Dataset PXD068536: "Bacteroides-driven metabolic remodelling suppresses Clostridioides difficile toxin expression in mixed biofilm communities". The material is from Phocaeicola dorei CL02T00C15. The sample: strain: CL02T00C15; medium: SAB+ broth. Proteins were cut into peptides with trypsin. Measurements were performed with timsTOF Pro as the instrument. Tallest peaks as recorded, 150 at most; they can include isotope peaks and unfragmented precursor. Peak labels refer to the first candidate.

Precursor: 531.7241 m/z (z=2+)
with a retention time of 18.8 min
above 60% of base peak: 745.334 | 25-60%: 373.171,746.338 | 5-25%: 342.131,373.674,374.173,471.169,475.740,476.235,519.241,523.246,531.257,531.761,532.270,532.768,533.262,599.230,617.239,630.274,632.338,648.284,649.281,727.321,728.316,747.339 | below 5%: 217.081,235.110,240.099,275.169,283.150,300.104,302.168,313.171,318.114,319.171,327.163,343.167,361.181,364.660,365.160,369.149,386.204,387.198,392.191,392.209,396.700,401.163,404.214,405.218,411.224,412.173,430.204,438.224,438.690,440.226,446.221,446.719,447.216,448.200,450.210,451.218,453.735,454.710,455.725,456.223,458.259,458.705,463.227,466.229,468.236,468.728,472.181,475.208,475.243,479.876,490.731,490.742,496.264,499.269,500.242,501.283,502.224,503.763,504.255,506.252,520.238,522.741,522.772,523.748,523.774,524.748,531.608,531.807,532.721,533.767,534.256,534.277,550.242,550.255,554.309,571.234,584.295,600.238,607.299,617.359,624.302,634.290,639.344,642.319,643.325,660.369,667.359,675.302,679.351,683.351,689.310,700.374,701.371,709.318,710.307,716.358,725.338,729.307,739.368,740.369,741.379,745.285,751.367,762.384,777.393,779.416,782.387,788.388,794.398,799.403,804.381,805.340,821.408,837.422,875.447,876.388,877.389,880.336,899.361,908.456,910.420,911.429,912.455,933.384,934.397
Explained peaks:
275.17,y2 +QK
404.21,y3 +E
519.24,y4 +D
648.28,y5 +E
745.33,y6 +P
373.17,y6 2+
876.39,y7 +M
438.69,y7 2+
933.38,y8 +G
318.11,b3 +EGM
386.20,y3-H2O
630.27,y5-H2O
727.32,y6-H2O
728.32,y6-NH3
364.66,y6-NH3 2+
300.10,b3-H2O
342.13,int(PED)
471.17,int(PEDE)
599.23,int(PEDEQ)
365.16,y6-NH3 2+ isotope
373.67,y6 2+ isotope
374.17,y6 2+ 2nd isotope
405.22,y3 isotope
600.24,int(PEDEQ) isotope
746.34,y6 isotope
747.34,y6 2nd isotope
877.39,y7 isotope
ID: EGMPEDEQK 99%
Elemental formula: C42H67N11O19S | Monoisotopic mass: 1061.4335 Da | Precursor error: +0.1 ppm | Share of listed intensity explained: 46% | Backbone bonds with an ion: 7 of 8 | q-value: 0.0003 | Protein: Ribosome-recycling factor (frr, A0A076J0B7) | Protein's organism: Phocaeicola dorei | Neutral mass: 1061.434 Da